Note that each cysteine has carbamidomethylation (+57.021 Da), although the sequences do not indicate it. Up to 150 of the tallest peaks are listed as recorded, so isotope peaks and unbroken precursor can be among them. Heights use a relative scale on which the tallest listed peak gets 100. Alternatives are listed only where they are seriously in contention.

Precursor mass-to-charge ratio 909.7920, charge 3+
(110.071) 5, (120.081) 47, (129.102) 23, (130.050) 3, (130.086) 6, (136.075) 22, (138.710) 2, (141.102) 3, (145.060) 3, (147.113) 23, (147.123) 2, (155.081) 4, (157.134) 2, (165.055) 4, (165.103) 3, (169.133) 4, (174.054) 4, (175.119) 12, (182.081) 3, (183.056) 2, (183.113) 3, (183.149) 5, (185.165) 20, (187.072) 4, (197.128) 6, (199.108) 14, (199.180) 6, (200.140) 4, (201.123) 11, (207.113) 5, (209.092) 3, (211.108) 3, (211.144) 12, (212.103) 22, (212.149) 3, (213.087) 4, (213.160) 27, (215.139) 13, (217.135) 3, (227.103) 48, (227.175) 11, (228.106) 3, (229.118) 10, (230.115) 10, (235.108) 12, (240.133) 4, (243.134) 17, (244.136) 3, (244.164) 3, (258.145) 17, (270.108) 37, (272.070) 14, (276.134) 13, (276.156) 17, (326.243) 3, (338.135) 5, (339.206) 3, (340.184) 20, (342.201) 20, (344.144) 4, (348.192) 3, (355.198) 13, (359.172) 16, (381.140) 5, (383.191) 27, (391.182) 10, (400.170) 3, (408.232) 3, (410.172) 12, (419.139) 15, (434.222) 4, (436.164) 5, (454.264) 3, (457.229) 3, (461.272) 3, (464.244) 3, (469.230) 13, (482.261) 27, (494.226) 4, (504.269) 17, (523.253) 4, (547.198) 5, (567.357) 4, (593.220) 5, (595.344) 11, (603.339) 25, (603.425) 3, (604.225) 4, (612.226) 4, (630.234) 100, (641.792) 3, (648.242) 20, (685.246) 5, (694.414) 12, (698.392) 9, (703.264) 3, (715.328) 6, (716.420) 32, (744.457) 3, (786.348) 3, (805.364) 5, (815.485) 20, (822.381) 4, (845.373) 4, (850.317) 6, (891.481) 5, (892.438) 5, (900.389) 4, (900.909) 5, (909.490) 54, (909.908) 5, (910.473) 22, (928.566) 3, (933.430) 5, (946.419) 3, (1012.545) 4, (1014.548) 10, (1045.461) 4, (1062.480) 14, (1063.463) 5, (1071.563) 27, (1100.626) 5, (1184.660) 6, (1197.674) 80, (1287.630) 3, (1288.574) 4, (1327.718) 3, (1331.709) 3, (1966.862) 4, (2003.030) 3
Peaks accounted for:
y1 +K: 147.113
y2 +E: 276.156
y3 +D: 391.182
y4 +L: 504.269
y5 +V: 603.339
y6 +I: 716.420
y7 +V: 815.485
y8 +L: 928.566
y10 +GD: 1100.626
y11 +P: 1197.674
b2 +IV: 213.160
b8: 805.364
b9 +Q: 933.430
b10 +E: 1062.480
b12 +PE: 1288.574
y1-H2O: 129.102
y1-NH3: 130.086
y2-H2O: 258.145
b10-NH3: 1045.461
a2: 185.165
internal PGD: 270.108
internal LVI: 326.243
internal PEL: 340.184
internal PGDL: 383.191
internal VLDE: 457.229
internal EPEL: 469.230
internal PGDLV: 482.261
internal PGDLVI: 595.344
immonium F: 120.081
Best hit: IVFSGEGDQEPELEPGDLVIVLDEK [99%]
Calculated mass: 2726.3538 Da; Error: +0.1 ppm

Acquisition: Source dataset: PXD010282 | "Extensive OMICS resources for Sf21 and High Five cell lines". Species listed for the study: Spodoptera frugiperda and Trichoplusia ni. Conditions of this sample: strain: Sf21; material: cells; extract: tryptic peptides, high pH reversed-phase prefractionated; method: MaxQuant Andromeda peak list, HCD FTMS. Proteins were digested with trypsin. Note that fragments of known charge are reported as if singly charged.